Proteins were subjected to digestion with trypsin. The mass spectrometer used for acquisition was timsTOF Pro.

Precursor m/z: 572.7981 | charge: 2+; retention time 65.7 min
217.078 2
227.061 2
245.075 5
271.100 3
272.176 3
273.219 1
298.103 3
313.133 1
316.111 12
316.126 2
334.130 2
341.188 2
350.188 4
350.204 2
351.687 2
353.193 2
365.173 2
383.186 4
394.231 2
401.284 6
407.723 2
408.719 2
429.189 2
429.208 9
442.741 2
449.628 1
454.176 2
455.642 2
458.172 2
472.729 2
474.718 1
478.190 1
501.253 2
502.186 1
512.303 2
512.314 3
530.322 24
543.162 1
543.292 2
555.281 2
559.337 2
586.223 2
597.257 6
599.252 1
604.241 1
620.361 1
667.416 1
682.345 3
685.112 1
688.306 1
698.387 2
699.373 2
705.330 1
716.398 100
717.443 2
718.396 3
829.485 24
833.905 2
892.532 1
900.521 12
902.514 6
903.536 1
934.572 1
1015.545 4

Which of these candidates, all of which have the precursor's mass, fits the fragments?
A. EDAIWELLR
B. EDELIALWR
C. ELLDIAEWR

Answer: A

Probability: 99%
What each peak is: 716.398 is y5 | 829.485 is y6 | 530.322 is y4 | 900.521 is y7 | 316.111 is b3 | 429.208 is int. IWE | 597.257 is b5-H2O | 401.284 is y3 | 245.075 is b2 | 1015.545 is y8 | 350.188 is y5-NH3++ | 512.314 is y4-H2O | 298.103 is b3-H2O | 217.078 is a2 | 698.387 is y5-H2O | 429.189 is b4 | 316.126 is int. WE | 227.061 is b2-H2O | 699.373 is y5-NH3